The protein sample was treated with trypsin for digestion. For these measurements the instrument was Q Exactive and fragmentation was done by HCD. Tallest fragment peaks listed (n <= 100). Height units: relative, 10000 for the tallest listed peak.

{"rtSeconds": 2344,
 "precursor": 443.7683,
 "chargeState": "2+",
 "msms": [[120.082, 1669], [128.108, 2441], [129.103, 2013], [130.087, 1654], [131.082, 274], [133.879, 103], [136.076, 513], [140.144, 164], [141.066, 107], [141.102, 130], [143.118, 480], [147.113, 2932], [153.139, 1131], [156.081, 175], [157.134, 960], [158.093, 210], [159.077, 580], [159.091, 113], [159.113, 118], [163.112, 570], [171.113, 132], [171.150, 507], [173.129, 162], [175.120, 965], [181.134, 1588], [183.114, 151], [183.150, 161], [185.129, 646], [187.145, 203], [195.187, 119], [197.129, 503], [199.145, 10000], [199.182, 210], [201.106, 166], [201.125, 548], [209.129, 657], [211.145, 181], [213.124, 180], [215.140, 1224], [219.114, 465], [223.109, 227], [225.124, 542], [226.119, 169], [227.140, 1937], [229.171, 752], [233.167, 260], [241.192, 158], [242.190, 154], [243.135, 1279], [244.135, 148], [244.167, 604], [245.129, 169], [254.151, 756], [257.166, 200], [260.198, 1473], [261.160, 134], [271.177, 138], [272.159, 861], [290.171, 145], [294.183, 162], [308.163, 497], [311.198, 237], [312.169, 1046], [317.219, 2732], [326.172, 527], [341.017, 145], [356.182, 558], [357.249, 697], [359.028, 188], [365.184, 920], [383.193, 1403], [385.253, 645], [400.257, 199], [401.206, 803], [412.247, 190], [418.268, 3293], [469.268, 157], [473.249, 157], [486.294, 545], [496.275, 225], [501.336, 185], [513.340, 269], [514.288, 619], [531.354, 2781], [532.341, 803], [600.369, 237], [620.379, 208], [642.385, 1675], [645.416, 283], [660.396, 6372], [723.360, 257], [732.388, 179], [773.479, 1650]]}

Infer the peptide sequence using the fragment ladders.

For the precursor at m/z 443.7683 in charge state 2+, the neutral mass is 885.522 Da.

y series from the C-terminal end, starting value H2O + H+ (19.018):
y1 147.113: +128.095 = K
y2 260.198: +113.085 = L/I
y3 317.219: +57.021 = G
y4 418.268: +101.049 = T
y5 531.354: +113.086 = L/I
y6 660.396: +129.042 = E
y7 773.479: +113.083 = L/I
Gap between the last y ion and the whole peptide (MH+): 113.05 = A with the terminal +42.01

b series, read from the N-terminus, starting from a proton (1.007):
b? 227.140: +226.133 = an unread stretch
b? 356.182: +129.042 = E
b? 469.268: +113.086 = L/I

The peptide assignment is (ac)-ALELTGLK, for which the calculated mass is 885.517 Da. The mass differences alone cannot distinguish L from I.

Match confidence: very likely, 85%
Ion assignments:
ion	m/z
y1-H2O+	129.103
y1-NH3+	130.087
internal TG-CO	131.082
internal TG-H2O	141.066
internal GL-CO	143.118
y1+	147.113
internal TG	159.077
internal GL	171.113
internal LT-CO	187.145
internal LT-H2O	197.129
a2+	199.145
y4-NH3++	201.125
b2-H2O+	209.129
internal LT	215.140
internal LE-H2O	225.124
b2+	227.140
y2-H2O+	242.190
internal LE	243.135
internal LTG-H2O	254.151
y2+	260.198
internal LTG	272.159
y3+	317.219
b3+	356.182
y4-H2O+	400.257
internal ELTG	401.206
y4+	418.268
b4+	469.268
y5-H2O+	513.340
y5+	531.354
y6-H2O+	642.385
y6+	660.396
y7+	773.479